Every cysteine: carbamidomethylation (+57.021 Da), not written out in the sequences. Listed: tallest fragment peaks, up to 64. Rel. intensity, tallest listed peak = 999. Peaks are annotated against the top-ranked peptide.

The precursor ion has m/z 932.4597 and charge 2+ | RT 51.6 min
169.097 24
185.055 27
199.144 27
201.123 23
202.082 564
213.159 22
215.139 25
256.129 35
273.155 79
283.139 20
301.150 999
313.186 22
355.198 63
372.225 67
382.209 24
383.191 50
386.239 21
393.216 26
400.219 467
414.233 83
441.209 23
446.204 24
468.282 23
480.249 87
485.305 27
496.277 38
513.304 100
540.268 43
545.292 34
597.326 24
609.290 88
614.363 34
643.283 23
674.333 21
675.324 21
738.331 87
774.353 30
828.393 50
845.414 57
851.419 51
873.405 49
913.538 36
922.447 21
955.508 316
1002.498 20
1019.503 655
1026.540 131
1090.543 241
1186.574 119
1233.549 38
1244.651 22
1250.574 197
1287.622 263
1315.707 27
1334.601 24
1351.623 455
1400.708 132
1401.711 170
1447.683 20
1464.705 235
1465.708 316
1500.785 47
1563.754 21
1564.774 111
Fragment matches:
393.22	y3
480.25	y4
609.29	y5
738.33	y6
851.42	y7
922.45	y8
1019.50	y9
1090.54	y10
1250.57	y11
1351.62	y12
1464.71	y13
202.08	b2
301.15	b3
400.22	b4
513.30	b5
845.41	b8
545.29	y5-CH4SO
674.33	y6-CH4SO
955.51	y9-CH4SO
1026.54	y10-CH4SO
1186.57	y11-CH4SO
1233.55	y11-NH3
1287.62	y12-CH4SO
1334.60	y12-NH3
1400.71	y13-CH4SO
1447.68	y13-NH3
185.06	b2-NH3
283.14	b3-H2O
382.21	b4-H2O
383.19	b4-NH3
496.28	b5-NH3
597.33	b6-NH3
828.39	b8-NH3
273.16	a3
372.23	a4
485.31	a5
169.10	AP internal
199.14	VV internal
213.16	VI internal
215.14	IT internal
313.19	NVV internal
446.20	ITCA internal
540.27	PALEE internal
1401.71	y13-CH4SO 13C
1465.71	y13 13C
Peptide matches:
1. SNVVITCAPALEESM(+15.99)VK, probability 0.99
PTMs: oxidation on M15
Monoisotopic mass: 1862.9118 Da
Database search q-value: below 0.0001
Source protein: Presequence protease, mitochondrial (SMACR_03974, A0A8S9A2H5)
Residues: 978-994
Protein's organism: Sordaria macrospora
Precursor neutral mass: 1862.905 Da

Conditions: Sample: Sordaria macrospora. The sample: strain: R19027 (wild type); genotype: wild type; genome: PRJNA391581; material: mycelium; time: 7 days; medium: BMM liquid medium; method: trypsin digestion, pH 8. Proteolytic enzyme: trypsin.